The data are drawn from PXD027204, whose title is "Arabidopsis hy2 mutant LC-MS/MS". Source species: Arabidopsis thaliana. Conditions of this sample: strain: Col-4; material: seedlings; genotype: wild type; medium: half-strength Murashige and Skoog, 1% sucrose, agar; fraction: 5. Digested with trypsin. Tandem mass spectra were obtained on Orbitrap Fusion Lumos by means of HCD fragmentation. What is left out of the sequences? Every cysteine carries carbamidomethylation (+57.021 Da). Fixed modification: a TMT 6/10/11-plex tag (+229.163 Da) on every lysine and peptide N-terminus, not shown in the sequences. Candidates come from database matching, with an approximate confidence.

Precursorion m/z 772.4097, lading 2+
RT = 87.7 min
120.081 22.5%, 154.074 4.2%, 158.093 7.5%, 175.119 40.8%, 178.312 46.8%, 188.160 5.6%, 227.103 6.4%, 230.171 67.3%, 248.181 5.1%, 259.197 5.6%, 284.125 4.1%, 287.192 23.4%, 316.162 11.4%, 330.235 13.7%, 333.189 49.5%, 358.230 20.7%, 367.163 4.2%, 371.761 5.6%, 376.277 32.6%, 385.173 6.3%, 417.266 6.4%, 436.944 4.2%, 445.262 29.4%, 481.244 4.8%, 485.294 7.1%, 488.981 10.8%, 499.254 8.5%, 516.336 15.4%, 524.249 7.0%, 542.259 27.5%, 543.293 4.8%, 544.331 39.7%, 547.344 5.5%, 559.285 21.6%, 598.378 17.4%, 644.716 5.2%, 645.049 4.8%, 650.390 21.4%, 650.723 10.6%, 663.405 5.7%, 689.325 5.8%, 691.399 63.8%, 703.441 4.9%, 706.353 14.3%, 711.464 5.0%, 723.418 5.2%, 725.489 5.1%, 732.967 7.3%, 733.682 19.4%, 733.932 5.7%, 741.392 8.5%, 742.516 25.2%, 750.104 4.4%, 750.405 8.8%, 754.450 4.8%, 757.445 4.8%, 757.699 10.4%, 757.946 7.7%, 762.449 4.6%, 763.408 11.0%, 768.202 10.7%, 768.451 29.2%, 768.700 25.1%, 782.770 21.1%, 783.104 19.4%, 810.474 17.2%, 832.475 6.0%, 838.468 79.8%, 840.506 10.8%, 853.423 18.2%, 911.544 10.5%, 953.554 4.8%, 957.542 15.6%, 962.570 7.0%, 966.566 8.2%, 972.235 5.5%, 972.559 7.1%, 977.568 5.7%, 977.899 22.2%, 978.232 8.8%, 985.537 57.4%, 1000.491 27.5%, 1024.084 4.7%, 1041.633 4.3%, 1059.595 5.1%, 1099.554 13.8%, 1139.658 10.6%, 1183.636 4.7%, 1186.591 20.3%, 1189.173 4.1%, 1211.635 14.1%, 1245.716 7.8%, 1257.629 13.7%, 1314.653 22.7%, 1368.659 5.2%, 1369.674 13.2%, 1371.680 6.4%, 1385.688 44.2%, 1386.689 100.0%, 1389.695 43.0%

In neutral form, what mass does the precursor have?
A neutral mass of 1542.805 Da follows from (m/z − 1.00728) × 2.

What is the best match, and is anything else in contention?
GASVFFFPEGTR
Estimated probability: 99%

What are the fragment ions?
[(175.119, "y(1)"), (333.189, "y(3)"), (559.285, "y(5)"), (706.353, "y(6)"), (853.423, "y(7)"), (1000.491, "y(8)"), (1099.554, "y(9)"), (1186.591, "y(10)"), (1257.629, "y(11)"), (287.192, "b(1)"), (358.230, "b(2)"), (445.262, "b(3)"), (544.331, "b(4)"), (691.399, "b(5)"), (838.468, "b(6)"), (985.537, "b(7)"), (1211.635, "b(9)"), (158.093, "y(1)-NH3"), (316.162, "y(3)-NH3"), (542.259, "y(5)-NH3"), (689.325, "y(6)-NH3"), (259.197, "a(1)"), (330.235, "a(2)"), (417.266, "a(3)"), (516.336, "a(4)"), (663.405, "a(5)"), (810.474, "a(6)"), (957.542, "a(7)"), (1183.636, "a(9)"), (763.408, "precursor-H2O^2"), (227.103, "internal PE"), (284.125, "internal PEG"), (385.173, "internal PEGT"), (481.244, "internal SVFF"), (120.081, "F immonium"), (230.171, "intact tag")]

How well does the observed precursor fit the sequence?
m/z (calc) = 772.4090; error = +1.0 ppm.

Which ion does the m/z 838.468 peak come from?
m/z 838.468 is identified as b(6), representing the first 6 residues (GASVFF), charge 1+.

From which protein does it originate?
1-acyl-sn-glycerol-3-phosphate acyltransferase LPAT1, chloroplastic (LPAT1, Q8GXU8), residues 266 to 277 (not unique: other genes encoding it, 1).

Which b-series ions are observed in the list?
b1, b2, b3, b4, b5, b6, b7 and b9.